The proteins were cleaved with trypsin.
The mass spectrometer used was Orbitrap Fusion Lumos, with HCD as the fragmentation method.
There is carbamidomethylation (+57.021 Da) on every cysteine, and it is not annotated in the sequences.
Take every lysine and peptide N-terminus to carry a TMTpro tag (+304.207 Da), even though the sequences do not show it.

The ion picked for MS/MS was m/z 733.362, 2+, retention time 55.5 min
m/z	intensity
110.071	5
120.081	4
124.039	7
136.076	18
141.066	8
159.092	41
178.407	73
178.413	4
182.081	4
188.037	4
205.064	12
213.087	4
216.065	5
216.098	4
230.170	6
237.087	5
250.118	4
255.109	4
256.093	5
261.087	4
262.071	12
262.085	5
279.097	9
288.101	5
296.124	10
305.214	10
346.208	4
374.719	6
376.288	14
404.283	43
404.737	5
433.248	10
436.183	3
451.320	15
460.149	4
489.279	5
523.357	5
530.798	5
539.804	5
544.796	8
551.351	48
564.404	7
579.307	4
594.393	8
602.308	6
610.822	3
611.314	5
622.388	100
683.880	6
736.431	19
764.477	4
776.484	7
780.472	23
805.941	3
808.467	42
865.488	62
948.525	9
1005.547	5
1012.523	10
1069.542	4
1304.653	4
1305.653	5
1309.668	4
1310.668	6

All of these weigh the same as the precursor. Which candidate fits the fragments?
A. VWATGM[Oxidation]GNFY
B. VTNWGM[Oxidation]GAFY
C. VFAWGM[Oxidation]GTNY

C
Counting the matched b and y ions gives 2 for A, 2 for B and 9 for C.

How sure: very high
Annotated peaks: b3 at 622.388, b5 at 865.488, b2 at 551.351, b1 at 404.283, b4 at 808.467, imm(W) at 159.092, a4 at 780.472, imm(Y) at 136.076, a1 at 376.288, internal GM[Oxidation] at 205.064, tag ion at 305.214, y2 at 296.124, b6 at 1012.523, b6-CH4SO at 948.525, y2-NH3 at 279.097, a3 at 594.393, a2 at 523.357, internal GM[Oxidation]G at 262.085, b7-CH4SO at 1005.547, b7 at 1069.542, y1 at 182.081, internal TN at 216.098, imm(F) at 120.081, y4-H2O at 436.183